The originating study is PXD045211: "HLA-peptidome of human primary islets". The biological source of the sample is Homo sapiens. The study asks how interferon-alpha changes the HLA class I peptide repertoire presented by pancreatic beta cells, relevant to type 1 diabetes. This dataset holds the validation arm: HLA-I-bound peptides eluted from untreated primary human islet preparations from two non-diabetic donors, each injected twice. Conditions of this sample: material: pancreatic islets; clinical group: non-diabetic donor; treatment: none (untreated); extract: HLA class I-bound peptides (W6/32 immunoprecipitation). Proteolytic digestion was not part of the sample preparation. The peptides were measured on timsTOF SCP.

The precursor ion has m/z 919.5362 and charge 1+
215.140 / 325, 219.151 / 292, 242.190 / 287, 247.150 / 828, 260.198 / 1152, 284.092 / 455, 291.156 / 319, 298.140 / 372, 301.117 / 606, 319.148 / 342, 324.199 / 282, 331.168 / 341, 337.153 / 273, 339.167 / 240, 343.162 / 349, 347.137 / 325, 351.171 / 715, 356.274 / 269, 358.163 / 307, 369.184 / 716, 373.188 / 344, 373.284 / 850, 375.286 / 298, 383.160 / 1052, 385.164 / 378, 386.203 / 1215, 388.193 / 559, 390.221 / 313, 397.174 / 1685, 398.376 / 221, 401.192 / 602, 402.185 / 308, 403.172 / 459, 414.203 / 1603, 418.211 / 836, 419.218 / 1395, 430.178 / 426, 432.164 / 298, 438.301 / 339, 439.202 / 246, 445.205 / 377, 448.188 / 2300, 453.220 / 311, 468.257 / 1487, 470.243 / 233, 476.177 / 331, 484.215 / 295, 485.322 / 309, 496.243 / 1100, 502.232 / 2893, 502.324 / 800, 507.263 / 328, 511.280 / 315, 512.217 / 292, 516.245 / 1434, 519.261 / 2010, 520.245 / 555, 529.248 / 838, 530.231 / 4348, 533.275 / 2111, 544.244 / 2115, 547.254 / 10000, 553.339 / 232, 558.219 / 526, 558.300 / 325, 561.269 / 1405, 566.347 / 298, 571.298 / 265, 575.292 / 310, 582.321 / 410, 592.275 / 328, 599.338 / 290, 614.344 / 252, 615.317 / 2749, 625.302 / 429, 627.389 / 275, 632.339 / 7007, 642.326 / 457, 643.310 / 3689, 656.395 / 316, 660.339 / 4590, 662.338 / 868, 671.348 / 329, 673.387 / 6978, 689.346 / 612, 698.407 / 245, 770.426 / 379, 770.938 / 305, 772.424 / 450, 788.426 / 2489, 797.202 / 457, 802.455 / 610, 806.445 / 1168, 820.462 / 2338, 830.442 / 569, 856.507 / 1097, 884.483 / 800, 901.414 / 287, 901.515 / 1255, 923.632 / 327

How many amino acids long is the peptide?
A total of 8 residues.

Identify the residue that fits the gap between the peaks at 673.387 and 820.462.
gap=147.075; residue=phenylalanine (F); residue mass=147.068

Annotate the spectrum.
y(2) +KL at 260.20, y(3) +I at 373.28, y(4) +E at 502.32, y(6) +GN at 673.39, y(7) +F at 820.46, b(4) at 418.21, b(5) +E at 547.25, b(6) +I at 660.34, b(7) +K at 788.43, y(2)-H2O at 242.19, y(5)-NH3 at 599.34, y(7)-H2O at 802.46, b(5)-H2O at 529.25, b(5)-NH3 at 530.23, b(6)-H2O at 642.33, b(6)-NH3 at 643.31, b(7)-H2O at 770.43, a(2) at 219.15, a(4) at 390.22, a(5) at 519.26, a(6) at 632.34, precursor-H2O at 901.52, GNE internal at 301.12, GNEI internal at 414.20, FGNE internal at 448.19

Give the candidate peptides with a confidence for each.
VFGNEIKL (prob. 99%)